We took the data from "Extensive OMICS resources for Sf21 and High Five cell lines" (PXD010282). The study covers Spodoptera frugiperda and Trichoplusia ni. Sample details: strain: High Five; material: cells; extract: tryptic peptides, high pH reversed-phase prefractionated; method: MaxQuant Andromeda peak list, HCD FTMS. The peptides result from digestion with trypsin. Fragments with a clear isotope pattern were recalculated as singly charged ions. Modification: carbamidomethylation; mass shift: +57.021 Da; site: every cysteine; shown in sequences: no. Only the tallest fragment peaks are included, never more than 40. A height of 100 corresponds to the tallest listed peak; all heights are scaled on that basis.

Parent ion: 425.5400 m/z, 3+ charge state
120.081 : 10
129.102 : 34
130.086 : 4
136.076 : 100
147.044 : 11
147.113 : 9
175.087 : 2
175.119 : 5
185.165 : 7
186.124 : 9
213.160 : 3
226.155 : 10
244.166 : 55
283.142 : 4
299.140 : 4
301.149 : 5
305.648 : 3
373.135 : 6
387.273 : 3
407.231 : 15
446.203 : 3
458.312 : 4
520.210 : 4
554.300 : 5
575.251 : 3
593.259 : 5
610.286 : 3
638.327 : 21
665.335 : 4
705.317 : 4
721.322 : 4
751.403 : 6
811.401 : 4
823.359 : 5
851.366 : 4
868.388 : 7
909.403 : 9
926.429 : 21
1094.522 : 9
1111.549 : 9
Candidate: YGKDEQFYPK
Certainty: very high, 99%
PTMs: none; Chemical formula: C60H83N13O18; Calculated monoisotopic mass: 1273.5979 Da; Error: +0.2 ppm; Matched intensity: 80%; Cleavages seen: 8 of 9; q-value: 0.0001; From protein: Glutathione S-transferase 1-like (LOC113502990, A0A7E5WIQ1); Residues: 78-87; Precursor neutral mass: 1273.598 Da; Order not fixed by the main ion series: G2-K3
Identified fragments:
- 120.081: imm. F
- 129.102: y1-H2O
- 130.086: y1-NH3
- 136.076: imm. Y
- 147.113: y1
- 186.124: int. GK
- 226.155: y2-H2O
- 244.166: y2
- 373.135: int. DEQ
- 407.231: y3
- 446.203: b4-H2O
- 520.210: int. DEQF
- 554.300: y4
- 575.251: b5-H2O
- 593.259: b5
- 665.335: y5-NH3
- 721.322: b6
- 811.401: y6
- 851.366: b7-NH3
- 868.388: b7
- 909.403: y7-NH3
- 926.429: y7
- 1094.522: y9-NH3
- 1111.549: y9